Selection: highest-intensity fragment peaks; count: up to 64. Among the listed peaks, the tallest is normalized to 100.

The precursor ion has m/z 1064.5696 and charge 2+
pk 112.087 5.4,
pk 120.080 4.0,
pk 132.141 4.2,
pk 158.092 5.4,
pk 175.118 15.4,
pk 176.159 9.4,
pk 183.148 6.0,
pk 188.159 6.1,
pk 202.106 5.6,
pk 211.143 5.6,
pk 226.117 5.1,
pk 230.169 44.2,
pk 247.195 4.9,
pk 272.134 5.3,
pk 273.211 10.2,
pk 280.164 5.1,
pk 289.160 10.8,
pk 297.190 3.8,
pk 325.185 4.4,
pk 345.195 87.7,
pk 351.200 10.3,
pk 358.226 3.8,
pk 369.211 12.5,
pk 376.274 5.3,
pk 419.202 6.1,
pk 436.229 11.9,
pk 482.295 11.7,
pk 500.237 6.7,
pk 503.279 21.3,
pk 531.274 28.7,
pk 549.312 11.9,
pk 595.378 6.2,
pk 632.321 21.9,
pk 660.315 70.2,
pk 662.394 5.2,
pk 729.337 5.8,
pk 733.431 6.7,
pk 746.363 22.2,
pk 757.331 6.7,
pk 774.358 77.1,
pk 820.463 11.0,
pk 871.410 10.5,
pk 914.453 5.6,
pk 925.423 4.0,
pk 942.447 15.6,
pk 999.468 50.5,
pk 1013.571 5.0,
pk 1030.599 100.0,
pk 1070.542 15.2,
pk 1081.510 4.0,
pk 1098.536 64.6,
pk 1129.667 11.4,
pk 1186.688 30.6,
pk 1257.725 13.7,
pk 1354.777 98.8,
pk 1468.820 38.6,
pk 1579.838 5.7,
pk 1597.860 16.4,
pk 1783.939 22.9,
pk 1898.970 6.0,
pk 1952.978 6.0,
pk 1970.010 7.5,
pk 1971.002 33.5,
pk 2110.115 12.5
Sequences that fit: {"[+229.1629]-DWENPAGVPISAILFGGR": 0.99}
PTMs: a TMT 6/10/11-plex tag on the N-terminus
Formula: C95[13C]4H151N24[15N]O27
Precursor error: -3.3 ppm
Intensity explained: 87%
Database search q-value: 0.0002
Neutral mass: 2127.125 Da
Annotation: y1 175.118, y3 289.160, y4 436.229, y5 549.312, y6 662.394, y7 733.431, y8 820.463, y10 1030.599, y11 1129.667, y12 1186.688, y13 1257.725, y14 1354.777, y15 1468.820, y16 1597.860, y17 1783.939, b1 345.195, b2 531.274, b3 660.315, b4 774.358, b5 871.410, b6 942.447, b7 999.468, b8 1098.536, y1-NH3 158.092, y3-NH3 272.134, y4-NH3 419.202, y10-NH3 1013.571, b4-NH3 757.331, b6-NH3 925.423, b8-NH3 1081.510, a2 503.279, a3 632.321, a4 746.363, a6 914.453, a8 1070.542, PI-CO internal 183.148, PI internal 211.143, PAG internal 226.117, PAGV internal 325.185, PISA internal 369.211, PISAI internal 482.295, PISAIL internal 595.378, imm. R-NH3 112.087, imm. F 120.080, intact tag 230.169

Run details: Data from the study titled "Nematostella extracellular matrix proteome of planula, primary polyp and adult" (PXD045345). Organism(s): Nematostella vectensis. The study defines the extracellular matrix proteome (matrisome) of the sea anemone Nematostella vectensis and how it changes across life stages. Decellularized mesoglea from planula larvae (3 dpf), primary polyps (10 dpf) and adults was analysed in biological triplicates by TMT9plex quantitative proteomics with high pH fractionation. Sample details: material: decellularized mesoglea (extracellular matrix). enzyme=trypsin. Data were collected on Q Exactive.